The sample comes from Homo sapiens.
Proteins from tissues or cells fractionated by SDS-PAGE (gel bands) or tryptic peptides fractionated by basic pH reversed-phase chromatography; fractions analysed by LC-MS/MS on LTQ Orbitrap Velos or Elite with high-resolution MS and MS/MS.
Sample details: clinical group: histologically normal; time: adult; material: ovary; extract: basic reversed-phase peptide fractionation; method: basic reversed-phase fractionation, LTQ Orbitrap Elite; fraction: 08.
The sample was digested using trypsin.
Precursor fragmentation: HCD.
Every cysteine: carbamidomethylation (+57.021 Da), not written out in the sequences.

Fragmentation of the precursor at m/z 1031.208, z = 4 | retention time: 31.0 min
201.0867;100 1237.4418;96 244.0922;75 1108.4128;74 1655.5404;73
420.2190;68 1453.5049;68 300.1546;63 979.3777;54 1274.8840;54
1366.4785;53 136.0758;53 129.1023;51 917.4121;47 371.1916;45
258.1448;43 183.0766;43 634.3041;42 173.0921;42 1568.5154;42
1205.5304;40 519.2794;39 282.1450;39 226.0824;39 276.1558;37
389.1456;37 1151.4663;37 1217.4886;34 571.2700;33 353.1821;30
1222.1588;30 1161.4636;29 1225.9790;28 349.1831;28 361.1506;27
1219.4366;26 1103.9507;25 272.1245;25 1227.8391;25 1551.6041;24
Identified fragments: 201.0867 b2, 300.1546 b3, 129.1023 y1-H2O, 371.1916 b4, 258.1448 y2-H2O, 183.0766 b2-H2O, 634.3041 y5, 173.0921 a2, 519.2794 y4, 282.1450 b3-H2O, 276.1558 y2, 1217.4886 y21-NH3++, 571.2700 b6, 353.1821 b4-H2O, 272.1245 int. AAE
Best candidate: EAVAAEVKNEEEDQKEDEEDQNEEKGEAGKEDKDEK picked at isotope +1
Estimated probability: 55%
Other candidates: something else (45%)
Observed mass: 4120.803 Da (M+1 peak)